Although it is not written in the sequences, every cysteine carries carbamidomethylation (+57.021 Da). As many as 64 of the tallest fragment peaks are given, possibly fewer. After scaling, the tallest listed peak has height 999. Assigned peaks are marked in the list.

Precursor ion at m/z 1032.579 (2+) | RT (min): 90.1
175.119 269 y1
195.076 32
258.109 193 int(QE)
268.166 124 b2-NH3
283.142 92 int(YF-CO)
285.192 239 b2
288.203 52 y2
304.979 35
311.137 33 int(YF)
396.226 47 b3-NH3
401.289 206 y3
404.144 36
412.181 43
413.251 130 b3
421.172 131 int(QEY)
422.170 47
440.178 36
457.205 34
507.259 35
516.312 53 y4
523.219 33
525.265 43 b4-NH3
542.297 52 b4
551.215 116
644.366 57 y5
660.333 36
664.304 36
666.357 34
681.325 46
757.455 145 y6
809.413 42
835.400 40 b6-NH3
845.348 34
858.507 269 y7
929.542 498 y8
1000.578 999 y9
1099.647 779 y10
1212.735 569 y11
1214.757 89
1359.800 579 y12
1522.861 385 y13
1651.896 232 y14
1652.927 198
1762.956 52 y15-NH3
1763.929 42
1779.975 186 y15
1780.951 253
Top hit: LK(carb)QEYFLVAATLQDIIR
Est. probability: 90%
Molecular formula: C95H154N24O27
Calculated mass: 2063.1415 Da
Explained intensity: 84%
Bond coverage: 15 of 16
Measured neutral mass: 2063.143 Da
Order taken from the database: L1-K2

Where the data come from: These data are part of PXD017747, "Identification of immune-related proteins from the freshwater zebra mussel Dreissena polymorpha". The sample under study is from Dreissena polymorpha. Digestion of the proteins employed trypsin. Data acquired on Q Exactive HF.